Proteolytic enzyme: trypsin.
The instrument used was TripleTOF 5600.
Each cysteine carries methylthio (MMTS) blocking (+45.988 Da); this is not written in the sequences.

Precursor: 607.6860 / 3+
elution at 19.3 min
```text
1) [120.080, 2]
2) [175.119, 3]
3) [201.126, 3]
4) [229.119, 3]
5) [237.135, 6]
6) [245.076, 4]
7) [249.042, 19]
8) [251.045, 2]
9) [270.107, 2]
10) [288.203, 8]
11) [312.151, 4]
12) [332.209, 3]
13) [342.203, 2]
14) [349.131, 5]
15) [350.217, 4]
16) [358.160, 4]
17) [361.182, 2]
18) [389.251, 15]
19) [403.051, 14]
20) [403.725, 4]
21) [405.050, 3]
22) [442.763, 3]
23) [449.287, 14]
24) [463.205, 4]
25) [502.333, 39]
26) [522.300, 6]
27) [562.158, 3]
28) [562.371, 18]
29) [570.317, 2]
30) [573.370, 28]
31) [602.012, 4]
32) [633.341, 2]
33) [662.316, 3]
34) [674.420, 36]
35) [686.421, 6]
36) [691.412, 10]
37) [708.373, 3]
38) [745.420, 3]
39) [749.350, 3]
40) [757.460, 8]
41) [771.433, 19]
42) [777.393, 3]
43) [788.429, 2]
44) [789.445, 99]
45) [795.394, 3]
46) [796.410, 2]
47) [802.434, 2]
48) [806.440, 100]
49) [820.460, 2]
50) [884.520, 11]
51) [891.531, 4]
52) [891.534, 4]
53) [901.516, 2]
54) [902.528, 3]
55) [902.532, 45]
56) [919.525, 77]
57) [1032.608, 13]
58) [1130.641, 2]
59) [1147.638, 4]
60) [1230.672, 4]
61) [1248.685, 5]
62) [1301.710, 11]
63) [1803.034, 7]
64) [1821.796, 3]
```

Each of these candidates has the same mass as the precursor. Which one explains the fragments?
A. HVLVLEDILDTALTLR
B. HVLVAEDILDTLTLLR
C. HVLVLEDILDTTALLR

A, i.e. HVLVLEDILDTALTLR.

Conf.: 99%
Peak assignments:
175.119: y1
288.203: y2
389.251: y3
502.333: y4
573.370: y5
674.420: y6
789.445: y7
902.532: y8
1130.641: y10
237.135: b2
350.217: b3
449.287: b4
562.371: b5
691.412: b6
806.440: b7
403.725: b7^2+
919.525: b8
1032.608: b9
1147.638: b10
1248.685: b11
771.433: y7-H2O
884.520: y8-H2O
442.763: y8-H2O^2+
332.209: b3-H2O
788.429: b7-H2O
901.516: b8-H2O
1230.672: b11-H2O
1301.710: b12-H2O
891.531: a8
602.012: precursor-NH3^3+
229.119: internal DI
245.076: internal ED
342.203: internal VLE
358.160: internal LED